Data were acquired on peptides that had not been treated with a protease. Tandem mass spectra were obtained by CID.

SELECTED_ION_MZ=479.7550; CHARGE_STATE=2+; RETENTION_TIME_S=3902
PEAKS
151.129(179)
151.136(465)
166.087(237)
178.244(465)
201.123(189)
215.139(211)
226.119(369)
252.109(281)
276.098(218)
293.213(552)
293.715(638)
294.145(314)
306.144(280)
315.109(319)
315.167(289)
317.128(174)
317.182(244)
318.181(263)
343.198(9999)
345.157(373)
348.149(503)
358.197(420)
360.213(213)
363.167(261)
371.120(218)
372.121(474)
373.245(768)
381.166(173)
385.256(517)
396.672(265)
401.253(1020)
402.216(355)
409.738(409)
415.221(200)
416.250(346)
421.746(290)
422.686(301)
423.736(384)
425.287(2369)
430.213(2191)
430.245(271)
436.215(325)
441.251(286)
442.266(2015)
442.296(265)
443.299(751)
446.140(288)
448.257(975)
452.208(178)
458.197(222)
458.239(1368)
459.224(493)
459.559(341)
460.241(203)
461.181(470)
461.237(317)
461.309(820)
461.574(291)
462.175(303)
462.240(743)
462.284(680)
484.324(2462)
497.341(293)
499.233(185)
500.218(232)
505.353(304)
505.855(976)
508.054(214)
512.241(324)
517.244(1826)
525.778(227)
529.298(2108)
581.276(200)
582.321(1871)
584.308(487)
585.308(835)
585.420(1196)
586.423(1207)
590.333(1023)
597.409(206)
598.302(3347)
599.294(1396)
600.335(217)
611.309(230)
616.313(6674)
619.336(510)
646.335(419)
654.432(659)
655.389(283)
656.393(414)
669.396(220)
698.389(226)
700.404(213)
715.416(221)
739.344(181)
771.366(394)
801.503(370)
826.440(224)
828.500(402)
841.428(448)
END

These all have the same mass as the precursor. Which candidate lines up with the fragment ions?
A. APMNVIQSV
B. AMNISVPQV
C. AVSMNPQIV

Candidate B. Ion types: b and y; matched: 1 for A, 8 for B and 1 for C.

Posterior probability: 0.99
Labelled peaks: y3 (343.198), b6 (616.313), b6-H2O (598.302), b4 (430.213), y5 (529.298), y4 (442.266), b5 (517.244), b8 (841.428), PQ internal (226.119), a4 (402.216), NIS internal (315.167), b5-NH3 (500.218), IS internal (201.123), b5-H2O (499.233), b3 (317.128)